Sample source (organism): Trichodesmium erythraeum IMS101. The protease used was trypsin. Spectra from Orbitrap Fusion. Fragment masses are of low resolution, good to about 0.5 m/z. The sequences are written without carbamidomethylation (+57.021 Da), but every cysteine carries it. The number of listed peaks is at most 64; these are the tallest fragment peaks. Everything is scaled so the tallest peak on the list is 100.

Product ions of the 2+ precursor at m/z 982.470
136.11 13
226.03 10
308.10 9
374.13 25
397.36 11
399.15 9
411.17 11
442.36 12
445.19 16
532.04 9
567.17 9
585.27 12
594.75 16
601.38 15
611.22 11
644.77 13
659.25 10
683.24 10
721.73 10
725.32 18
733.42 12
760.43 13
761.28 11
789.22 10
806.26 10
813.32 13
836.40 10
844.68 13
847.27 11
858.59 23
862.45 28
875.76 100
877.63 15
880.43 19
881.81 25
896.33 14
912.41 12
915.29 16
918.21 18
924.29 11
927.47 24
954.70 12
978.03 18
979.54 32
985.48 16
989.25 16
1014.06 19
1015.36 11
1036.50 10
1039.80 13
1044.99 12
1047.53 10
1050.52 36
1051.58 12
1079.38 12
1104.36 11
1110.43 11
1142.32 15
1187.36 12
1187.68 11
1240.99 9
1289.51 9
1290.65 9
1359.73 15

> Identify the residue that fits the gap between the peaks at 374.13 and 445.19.
The distance between the peaks is 71.06, which fits the residue mass of alanine (A), 71.04.

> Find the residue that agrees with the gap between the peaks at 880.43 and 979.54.
The separation is 99.11, consistent with valine (V) at residue mass 99.07.

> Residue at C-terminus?
It is arginine (R).

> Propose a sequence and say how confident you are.
- [Gln->pyro-Glu]-QVYACATHAVFSGTAIER	confident, 99%

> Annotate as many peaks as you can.
136.11 Y immonium | 374.13 b3 | 445.19 b4 | 659.25 b6-NH3 | 733.42 y7 | 760.43 y14(2+) or b7-NH3 | 862.45 y8-H2O | 877.63 y16(2+) | 880.43 y8 | 896.33 b8-H2O | 979.54 y9 | 985.48 b9 | 1050.52 y10 | 1051.58 y10 M+1 | 1187.68 y11 | 1359.73 y13